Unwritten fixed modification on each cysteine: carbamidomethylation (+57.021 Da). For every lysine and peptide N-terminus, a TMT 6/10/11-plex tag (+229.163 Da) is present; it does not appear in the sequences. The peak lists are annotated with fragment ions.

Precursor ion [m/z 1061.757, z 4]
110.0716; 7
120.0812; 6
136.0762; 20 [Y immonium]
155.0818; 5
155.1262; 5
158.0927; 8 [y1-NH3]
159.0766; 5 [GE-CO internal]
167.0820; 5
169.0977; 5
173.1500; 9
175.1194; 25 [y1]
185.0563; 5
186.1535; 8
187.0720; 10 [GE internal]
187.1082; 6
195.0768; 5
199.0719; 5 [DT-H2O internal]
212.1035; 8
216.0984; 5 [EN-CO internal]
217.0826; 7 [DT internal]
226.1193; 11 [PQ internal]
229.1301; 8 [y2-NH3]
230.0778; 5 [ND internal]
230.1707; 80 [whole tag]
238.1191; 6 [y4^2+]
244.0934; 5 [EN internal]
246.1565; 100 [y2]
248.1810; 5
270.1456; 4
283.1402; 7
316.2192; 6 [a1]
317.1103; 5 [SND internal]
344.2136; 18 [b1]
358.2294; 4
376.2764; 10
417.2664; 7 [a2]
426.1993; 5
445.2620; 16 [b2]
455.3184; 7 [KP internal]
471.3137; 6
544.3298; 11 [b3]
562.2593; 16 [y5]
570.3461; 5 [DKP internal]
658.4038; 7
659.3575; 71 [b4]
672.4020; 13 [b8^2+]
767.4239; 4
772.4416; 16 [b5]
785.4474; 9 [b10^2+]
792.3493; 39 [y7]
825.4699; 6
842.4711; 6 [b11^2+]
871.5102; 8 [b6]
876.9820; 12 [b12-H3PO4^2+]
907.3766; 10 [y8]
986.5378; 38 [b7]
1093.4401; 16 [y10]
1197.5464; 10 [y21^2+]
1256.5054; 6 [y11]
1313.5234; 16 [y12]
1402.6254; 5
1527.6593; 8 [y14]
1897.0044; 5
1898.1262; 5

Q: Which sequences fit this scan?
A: NTVDIVDKPENS(+79.97)PQRNELETLGYGEDTESNDAR - 99%

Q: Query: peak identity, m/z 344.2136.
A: That's b1 at m/z 344.2136, in other words the first residue (N), charge 1+.

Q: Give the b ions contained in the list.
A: b1, b2, b3, b4, b5, b6, b7, b8, b10 and b11.

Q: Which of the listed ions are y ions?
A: y1, y2, y4, y5, y7, y8, y10, y11, y12, y14 and y21.